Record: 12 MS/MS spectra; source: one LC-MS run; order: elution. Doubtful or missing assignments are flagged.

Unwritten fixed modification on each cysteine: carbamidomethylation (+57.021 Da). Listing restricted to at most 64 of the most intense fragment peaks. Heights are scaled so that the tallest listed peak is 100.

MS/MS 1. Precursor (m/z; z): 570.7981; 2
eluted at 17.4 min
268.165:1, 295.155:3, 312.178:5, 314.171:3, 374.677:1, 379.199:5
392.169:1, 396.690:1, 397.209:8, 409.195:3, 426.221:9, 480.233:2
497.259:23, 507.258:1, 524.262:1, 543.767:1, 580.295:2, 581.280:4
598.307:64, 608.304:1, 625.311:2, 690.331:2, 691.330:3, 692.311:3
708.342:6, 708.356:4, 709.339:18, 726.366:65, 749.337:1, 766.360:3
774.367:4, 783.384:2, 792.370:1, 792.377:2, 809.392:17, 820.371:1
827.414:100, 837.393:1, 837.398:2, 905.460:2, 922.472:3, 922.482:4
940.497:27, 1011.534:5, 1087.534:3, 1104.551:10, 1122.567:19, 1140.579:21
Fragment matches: y7 827.414; y6 726.366; y5 598.307; y8 940.497; y4 497.259; p 1140.579; y6-NH3 709.339; y3 426.221; b4-H2O 397.209; y9 1011.534; y2 312.178; y5-NH3 581.280; y8-H2O 922.482; y6-H2O 708.356; b3 314.171; y2-NH3 295.155; y3-NH3 409.195; y4-NH3 480.233; y5-H2O 580.295
Putative peptide: EALTQTANHR [99%]
PTMs: none; Mass error: +11.7 ppm; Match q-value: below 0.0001

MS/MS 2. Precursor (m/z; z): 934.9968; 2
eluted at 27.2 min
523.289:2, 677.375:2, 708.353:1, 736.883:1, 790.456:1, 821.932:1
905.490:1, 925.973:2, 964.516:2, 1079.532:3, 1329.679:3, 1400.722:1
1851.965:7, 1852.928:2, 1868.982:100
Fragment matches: p 1868.982; y10 1079.532; y12 1329.679; p-H2O 2+ 925.973; b7 677.375; b6-NH3 523.289; y9 964.516; b8 790.456; y6 708.353; y13 1400.722; b9 905.490
Putative peptide: NIGIAAHIDAGKTTTTER [90%]
PTMs: none; Mass error: +2.1 ppm; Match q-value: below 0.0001

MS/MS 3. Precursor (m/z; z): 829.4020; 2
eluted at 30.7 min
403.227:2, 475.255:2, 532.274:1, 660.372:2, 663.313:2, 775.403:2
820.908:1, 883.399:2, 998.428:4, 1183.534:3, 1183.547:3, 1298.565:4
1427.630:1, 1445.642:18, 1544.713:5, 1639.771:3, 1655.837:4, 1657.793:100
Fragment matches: p 1657.793; y13 1445.642; y14 1544.713; y9 998.428; y12 1298.565; y11 1183.547; b7 775.403; y4 403.227; b6 660.372; y8 883.399; b4 475.255; y6 663.313; b5 532.274; y13-H2O 1427.630
Putative peptide: IVFDGKDGYMEAQGK [99%]
PTMs: none; Mass error: +4.6 ppm; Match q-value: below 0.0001

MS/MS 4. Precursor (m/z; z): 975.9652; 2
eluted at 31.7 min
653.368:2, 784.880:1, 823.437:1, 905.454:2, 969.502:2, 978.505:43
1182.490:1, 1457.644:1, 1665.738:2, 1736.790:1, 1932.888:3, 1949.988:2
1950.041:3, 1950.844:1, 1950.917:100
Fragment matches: p 1950.917; y13 1665.738; y14 1736.790; y9 1182.490; y11 1457.644
Putative peptide: TLAHAFKDNNFEDCIR [90%]
PTMs: only the fixed ones; Mass error: +5.4 ppm; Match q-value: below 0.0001

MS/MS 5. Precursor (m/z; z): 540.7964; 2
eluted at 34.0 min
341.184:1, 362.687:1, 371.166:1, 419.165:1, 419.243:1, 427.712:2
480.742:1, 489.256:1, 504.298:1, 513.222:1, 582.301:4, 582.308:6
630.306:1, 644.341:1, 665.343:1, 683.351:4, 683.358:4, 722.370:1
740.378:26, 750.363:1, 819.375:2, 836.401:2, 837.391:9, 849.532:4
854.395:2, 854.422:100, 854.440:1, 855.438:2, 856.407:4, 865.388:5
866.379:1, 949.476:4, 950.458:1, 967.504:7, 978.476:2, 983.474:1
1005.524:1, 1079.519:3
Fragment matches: y7 854.422; y6 740.378; y7-NH3 837.391; y8 967.504; y4 582.308; y5 683.358; y7-H2O 836.401; y7 2+ 427.712; y5-H2O 665.343; y3 419.243; y6-H2O 722.370; b6-H2O 644.341
Putative peptide: LINGTYMIR [99%]
PTMs: none; Mass error: -1.4 ppm; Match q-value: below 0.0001

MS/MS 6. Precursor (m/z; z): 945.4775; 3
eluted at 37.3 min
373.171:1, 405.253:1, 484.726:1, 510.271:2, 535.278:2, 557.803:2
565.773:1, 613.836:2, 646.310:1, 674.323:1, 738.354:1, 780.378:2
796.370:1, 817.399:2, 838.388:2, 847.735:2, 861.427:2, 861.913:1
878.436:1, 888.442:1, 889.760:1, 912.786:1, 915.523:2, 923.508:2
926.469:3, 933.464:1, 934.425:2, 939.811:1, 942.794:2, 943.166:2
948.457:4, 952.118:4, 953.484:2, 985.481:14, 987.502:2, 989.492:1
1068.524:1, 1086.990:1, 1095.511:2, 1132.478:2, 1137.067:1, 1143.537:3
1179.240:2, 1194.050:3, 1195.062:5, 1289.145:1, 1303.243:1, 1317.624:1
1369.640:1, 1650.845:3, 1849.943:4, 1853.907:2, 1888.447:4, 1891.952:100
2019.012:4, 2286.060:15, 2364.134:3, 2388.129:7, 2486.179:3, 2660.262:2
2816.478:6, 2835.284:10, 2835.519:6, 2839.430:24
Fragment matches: y8 985.481; b17 1849.943; y17 2019.012; y20 2364.134; y14 1650.845; y10 2+ 613.836; y14-NH3 2+ 817.399; b10 2+ 535.278; b24 2660.262; b16 2+ 861.427; y7 888.442; p-NH3 3+ 939.811; y22 2+ 1289.145; b15-NH3 2+ 796.370; y8-NH3 2+ 484.726; y5 646.310
Putative peptide: VASNVMVDRPDGGFYLKPEIGYHNR [90%]
PTMs: none; Mass error: +4.8 ppm; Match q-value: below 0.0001

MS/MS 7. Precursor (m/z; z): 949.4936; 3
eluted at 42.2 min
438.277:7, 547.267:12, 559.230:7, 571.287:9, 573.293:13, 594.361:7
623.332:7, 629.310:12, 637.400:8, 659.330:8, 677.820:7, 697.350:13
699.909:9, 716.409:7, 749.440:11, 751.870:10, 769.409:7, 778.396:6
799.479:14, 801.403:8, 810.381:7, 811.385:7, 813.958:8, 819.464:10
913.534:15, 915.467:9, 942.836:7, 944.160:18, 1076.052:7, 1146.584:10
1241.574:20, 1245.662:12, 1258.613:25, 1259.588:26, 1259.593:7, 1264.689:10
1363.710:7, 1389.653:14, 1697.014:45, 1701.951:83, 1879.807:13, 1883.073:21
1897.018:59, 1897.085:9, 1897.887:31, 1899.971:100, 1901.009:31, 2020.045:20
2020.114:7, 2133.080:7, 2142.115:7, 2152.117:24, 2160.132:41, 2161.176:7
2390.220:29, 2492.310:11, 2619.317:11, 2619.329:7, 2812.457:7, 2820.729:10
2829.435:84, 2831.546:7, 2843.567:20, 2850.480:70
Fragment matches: y20 2160.132; b11 1258.613; b11-NH3 1241.574; b12 1389.653; y12 1245.662; y24 2619.317; y11 1146.584; b13 2+ 751.870; y5-NH3 571.287; b14 2+ 801.403; b5 559.230; y20-H2O 2142.115; y12 2+ 623.332; y6 716.409
Putative peptide: NITDDKPFVNNMIVVGASTNKNDALR [90%]
PTMs: none; Mass error: +6.9 ppm; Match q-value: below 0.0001

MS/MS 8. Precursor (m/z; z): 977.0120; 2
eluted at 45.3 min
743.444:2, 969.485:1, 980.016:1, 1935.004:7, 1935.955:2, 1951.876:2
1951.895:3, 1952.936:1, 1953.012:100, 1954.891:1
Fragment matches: p 1953.012; y6 743.444
Putative peptide: SPNTENYYKLDLNLIR [60%]

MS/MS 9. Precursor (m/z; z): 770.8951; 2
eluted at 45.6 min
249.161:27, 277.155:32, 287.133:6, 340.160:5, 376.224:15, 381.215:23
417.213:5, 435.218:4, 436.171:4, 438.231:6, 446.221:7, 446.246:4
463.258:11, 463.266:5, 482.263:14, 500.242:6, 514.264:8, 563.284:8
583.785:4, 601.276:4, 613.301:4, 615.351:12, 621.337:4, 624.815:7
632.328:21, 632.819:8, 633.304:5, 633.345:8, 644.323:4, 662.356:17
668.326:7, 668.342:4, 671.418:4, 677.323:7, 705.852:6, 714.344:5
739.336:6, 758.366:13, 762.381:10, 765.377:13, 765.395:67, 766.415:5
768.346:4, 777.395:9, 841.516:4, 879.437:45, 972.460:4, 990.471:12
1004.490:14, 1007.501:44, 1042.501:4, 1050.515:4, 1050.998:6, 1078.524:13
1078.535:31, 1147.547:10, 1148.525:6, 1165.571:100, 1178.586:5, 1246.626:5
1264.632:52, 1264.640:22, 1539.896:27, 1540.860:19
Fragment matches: y10 1165.571; y6 765.395; y11 1264.632; y7 879.437; y8 1007.501; b2 277.155; y9 1078.535; a2 249.161; y3 381.215; b6 662.356; b3 376.224; y4 482.263; y8-NH3 990.471; b4 463.258; y10-H2O 1147.547; p-NH3 2+ 762.381; y11 2+ 632.819; y10-NH3 1148.525; SAQ internal 287.133; y11-H2O 1246.626; y12 2+ 714.344; QNP internal 340.160; y5 668.342; b9-NH3 1042.501
Putative peptide: LYVSAQNPWTSFK [99%]
PTMs: none; Mass error: +2.2 ppm; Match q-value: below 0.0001

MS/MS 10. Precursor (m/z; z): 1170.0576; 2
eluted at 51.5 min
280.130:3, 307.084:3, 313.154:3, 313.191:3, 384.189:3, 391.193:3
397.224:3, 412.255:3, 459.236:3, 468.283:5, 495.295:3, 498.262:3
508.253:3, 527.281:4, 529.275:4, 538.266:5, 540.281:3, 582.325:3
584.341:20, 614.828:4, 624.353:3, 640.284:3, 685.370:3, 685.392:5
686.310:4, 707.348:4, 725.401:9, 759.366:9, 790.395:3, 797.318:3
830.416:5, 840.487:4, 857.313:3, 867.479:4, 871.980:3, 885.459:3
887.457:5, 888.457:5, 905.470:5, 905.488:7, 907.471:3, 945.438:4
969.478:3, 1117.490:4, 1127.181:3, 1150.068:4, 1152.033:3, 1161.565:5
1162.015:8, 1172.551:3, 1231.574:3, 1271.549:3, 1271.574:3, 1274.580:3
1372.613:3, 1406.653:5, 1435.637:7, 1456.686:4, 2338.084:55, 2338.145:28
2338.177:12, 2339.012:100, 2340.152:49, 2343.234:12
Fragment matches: b6 584.341; y6 759.366; b9 905.470; b9-NH3 888.457; y7 830.416; b7 685.392; b9-H2O 887.457; y8 945.438; b5-H2O 495.295; b3 313.191; b4 412.255; y10 1271.574
Putative peptide: VVNVTATGYYYYDAPNSQWK [90%]
PTMs: none; Mass error: +4.3 ppm; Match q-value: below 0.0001

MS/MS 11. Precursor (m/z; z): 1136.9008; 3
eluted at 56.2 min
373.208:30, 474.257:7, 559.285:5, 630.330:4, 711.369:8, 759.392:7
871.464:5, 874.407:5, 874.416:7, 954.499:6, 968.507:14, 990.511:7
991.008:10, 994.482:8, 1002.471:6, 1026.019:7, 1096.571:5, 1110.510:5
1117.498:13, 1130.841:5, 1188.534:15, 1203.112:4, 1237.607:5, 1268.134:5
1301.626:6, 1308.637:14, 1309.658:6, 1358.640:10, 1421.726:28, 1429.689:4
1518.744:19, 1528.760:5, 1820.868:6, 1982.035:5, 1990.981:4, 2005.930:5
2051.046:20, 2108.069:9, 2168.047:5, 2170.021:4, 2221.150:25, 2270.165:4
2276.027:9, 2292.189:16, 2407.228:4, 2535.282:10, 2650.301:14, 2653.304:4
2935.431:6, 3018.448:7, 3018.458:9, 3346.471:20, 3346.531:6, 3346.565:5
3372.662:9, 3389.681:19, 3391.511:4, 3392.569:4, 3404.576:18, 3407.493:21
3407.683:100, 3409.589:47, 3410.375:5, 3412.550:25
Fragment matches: y3 373.208; b13 1421.726; b22 2221.150; b20 2051.046; b30 2+ 1518.744; b23 2292.189; y11 1188.534; b12 1308.637; b26 2650.301; y10 1117.498; y13 1358.640; b25 2535.282; b19 2+ 13C 991.008; b21 2108.069; b30-H2O 3018.458; b13 2+ 711.369; y20 2+ 994.482; y8 874.416; b19 2+ 990.511; y7 759.392; b20 2+ 1026.019; y4 474.257; b29 2935.431; y12 1301.626; y9 1002.471; PAGSFV internal 559.285; b11 1237.607; y15 1528.760; b25 2+ 1268.134; b24 2407.228; y14 1429.689
Putative peptide: SFVAERPYGMVAIPAGSFVAGLADQDPTSTPEK [90%]
PTMs: none; Mass error: +2.9 ppm; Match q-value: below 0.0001

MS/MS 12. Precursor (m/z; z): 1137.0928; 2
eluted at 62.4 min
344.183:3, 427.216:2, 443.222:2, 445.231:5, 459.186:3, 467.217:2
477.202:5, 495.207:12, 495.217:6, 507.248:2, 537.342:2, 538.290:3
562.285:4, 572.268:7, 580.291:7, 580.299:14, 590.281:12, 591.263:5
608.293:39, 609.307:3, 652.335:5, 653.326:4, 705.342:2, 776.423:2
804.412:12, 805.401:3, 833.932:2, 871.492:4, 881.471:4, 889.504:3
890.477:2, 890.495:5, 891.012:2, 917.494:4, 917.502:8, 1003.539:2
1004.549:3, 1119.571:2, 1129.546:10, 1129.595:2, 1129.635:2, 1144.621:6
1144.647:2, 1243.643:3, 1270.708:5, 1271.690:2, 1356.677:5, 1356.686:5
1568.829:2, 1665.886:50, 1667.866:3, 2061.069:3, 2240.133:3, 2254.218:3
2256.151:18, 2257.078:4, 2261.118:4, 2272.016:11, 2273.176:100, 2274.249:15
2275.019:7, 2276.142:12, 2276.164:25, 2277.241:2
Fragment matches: p 2273.176; y14 1665.886; b5 608.293; a5 580.299; b7 804.412; b4 495.207; b5-H2O 590.281; y9 1129.546; b8 917.502; b10 1144.621; b4-H2O 477.202; y11 1356.677; TTEL internal 445.231; y5 652.335; y15-NH3 2+ 881.471; y4 538.290; TEL internal 344.183; a8 889.504; b6 705.342; a7 776.423; y13 1568.829; NITN internal 443.222; PVLNI internal 537.342
Putative peptide: YTTELPVLNITNYVNYVEK [90%]
PTMs: none; Mass error: +3.7 ppm; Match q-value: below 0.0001

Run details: Derived from Chryseobacterium nematophagum. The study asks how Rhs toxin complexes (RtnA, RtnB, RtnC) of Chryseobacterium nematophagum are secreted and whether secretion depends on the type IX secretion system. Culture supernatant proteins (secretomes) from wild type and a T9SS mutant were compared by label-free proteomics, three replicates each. Conditions of this sample: material: culture supernatant (secreted proteins); genotype: wild type; time: overnight culture; extract: TCA precipitation. Proteolysis was carried out with trypsin. MS instrument: timsTOF HT.